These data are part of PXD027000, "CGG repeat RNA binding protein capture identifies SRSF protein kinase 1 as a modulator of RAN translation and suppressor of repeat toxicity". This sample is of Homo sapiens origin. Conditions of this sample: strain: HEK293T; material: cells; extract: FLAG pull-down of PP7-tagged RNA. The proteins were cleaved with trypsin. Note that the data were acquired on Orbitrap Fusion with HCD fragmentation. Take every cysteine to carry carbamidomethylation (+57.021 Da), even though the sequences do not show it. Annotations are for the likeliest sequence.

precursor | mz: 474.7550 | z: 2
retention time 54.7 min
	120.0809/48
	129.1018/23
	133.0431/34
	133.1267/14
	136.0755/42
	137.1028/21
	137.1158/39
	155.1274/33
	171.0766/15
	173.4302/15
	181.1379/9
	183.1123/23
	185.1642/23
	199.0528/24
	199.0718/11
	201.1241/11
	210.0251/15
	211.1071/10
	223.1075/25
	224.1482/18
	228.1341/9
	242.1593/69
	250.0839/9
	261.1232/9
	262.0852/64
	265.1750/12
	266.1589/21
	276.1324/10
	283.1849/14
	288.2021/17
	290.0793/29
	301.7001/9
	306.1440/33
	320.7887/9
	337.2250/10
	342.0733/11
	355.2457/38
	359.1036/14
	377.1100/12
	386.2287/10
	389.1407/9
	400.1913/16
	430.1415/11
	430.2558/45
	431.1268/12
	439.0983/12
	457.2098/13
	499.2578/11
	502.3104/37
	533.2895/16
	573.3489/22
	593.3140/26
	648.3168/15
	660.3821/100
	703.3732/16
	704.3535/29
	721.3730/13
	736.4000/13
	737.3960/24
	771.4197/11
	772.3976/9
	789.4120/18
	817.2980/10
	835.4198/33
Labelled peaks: 120.0809: imm. F, 430.2558: y3, 136.0755: imm. Y, 137.1158: y1-H2O, 835.4198: y6, 155.1274: y1, 704.3535: y5-NH3, 593.3140: y4, 266.1589: y2-NH3, 648.3168: b5-H2O, 283.1849: y2, 721.3730: y5, 265.1750: y2-H2O, 211.1071: b2-NH3, 228.1341: b2
Peptide candidates:
1. LNQYFQK[Label:13C(6)15N(2)] [0.99]
Formula: C38[13C]6H65N9[15N]2O12; Intensity explained: 28%; Bond coverage: 6 of 6; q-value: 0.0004; Measured neutral mass: 947.495 Da; Order not fixed by the main ion series: none